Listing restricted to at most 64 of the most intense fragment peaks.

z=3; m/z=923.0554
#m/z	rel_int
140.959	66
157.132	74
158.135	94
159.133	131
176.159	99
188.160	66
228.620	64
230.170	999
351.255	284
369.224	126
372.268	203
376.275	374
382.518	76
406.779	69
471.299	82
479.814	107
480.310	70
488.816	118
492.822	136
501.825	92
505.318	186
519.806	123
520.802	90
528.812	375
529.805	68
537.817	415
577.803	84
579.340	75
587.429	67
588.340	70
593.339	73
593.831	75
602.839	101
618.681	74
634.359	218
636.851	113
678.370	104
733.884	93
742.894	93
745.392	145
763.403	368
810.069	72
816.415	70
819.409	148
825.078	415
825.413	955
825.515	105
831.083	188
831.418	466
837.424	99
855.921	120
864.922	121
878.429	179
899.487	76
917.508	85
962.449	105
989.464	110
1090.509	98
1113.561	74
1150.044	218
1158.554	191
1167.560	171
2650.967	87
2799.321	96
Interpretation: [TMT6plex]-K[TMT6plex]RS[Phospho]EDES[Phospho]ET[Phospho]EDEEEK[TMT6plex], 0.98
Chemical formula: C95[13C]12H177N23[15N]3O52P3; Error: -3.2 ppm; Bond coverage: 8 of 14; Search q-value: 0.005; From protein: DNA replication licensing factor MCM3 (MCM3, P25205); Residues: 666-680; Neutral mass: 2766.144 Da
Explained peaks: 230.170 whole tag; 372.268 b2++; 376.275 y1; 406.779 b3-H3PO4++; 471.299 b4-H3PO4++; 505.318 y2; 528.812 b5-H3PO4++; 577.803 b5++; 587.429 b1; 593.339 b6-H3PO4++; 634.359 y3; 745.392 y4-H2O; 763.403 y4; 878.429 y5; 989.464 y6-H2O; 1090.509 y7-H3PO4

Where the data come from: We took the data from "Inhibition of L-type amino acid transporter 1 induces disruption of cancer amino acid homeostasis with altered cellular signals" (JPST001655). The sample was prepared from Homo sapiens. Phosphoproteomics of three human biliary tract cancer cell lines treated briefly with the LAT1 inhibitor JPH203 versus untreated controls. Cells were treated for 15 or 30 minutes to find immediate phosphorylation signaling changes. Experimental condition: material: biliary tract cancer cells; strain: KKU-100; time: 30 min; extract: Fe(III)-IMAC phosphopeptide enrichment. The digesting enzyme was trypsin. Measured on Q Exactive.